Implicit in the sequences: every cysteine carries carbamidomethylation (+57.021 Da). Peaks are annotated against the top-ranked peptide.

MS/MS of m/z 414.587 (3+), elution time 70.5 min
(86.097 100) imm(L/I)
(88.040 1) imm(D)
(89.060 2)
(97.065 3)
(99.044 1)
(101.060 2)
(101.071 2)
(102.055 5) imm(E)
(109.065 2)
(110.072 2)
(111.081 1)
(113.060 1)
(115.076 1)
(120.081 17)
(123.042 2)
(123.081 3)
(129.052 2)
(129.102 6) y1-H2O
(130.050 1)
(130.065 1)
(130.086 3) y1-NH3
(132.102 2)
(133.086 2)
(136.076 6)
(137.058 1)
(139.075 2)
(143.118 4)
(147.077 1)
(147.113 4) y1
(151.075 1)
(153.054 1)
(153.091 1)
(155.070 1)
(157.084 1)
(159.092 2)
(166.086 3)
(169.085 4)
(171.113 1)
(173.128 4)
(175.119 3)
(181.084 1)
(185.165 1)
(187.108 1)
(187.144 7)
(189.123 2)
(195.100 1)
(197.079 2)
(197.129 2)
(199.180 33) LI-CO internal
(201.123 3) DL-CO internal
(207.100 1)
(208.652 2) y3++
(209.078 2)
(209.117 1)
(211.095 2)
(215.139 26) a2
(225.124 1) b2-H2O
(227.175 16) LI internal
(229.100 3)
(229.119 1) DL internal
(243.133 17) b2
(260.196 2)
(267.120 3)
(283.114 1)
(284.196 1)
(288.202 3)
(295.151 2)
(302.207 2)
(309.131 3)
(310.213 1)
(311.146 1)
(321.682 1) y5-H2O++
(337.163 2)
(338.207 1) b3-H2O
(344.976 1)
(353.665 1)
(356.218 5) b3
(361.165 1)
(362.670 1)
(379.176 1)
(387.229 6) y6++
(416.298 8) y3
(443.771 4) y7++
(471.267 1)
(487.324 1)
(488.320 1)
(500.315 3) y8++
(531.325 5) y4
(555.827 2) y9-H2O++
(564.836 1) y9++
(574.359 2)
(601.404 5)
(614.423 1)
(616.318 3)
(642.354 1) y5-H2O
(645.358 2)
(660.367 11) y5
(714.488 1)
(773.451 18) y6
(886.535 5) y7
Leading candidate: LELIIEDLRK (high)
Share of listed intensity explained: 65%; Protein: Uncharacterized protein (GL50803_0086761, A8BIY8); Protein positions: 303-312; Order not shown by the fragments: L8-R9

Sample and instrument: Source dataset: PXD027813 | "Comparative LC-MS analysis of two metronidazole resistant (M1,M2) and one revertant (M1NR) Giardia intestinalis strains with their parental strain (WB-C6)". Derived from Giardia lamblia ATCC 50803. Conditions of this sample: material: trophozoite cells; medium: TYI-S-33; strain: WB-C6; genotype: parental, metronidazole sensitive. Enzyme used for proteolysis: trypsin. Measured on Q Exactive Plus (HCD).